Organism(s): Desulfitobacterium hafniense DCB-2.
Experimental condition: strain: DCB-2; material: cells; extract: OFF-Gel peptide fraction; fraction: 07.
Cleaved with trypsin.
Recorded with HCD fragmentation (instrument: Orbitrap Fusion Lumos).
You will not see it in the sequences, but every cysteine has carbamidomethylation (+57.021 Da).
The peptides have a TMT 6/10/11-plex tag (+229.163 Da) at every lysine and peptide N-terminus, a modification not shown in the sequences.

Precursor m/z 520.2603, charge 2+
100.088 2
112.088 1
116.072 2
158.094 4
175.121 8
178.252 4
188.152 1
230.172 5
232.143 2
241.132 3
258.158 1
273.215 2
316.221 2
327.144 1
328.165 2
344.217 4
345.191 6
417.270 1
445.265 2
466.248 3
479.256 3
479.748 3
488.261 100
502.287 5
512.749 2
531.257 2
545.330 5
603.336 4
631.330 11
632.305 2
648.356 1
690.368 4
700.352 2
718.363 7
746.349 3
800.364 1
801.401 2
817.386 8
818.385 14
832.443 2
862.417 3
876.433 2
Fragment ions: 175.12 (y1), 344.22 (b1), 445.27 (b2), 502.29 (b3), 631.33 (b4), 718.36 (b5), 158.09 (y1-NH3), 258.16 (y2-CH4SO), 345.19 (y3-CH4SO), 531.26 (y5-CH4SO), 632.31 (y6-CH4SO), 700.35 (b5-H2O), 801.40 (b6-CH4SO), 316.22 (a1), 417.27 (a2), 603.34 (a4), 690.37 (a5), 488.26 (p-CH4SO²⁺), 112.09 (imm R-NH3), 230.17 (whole tag)
Possible peptides:
* NTGESM[Oxidation]R	almost certain
PTMs: oxidation on M6; Elemental formula: C37[13C]4H71N12[15N]O16S; Theoretical neutral mass: 1038.4967 Da; Cleavages seen: 6 of 6; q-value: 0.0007; Protein match: Formylmethanofuran dehydrogenase subunit E region (Dhaf_0346, B8G1P0); Species: Desulfitobacterium hafniense; Neutral mass: 1038.506 Da; Residues the ladder does not order: none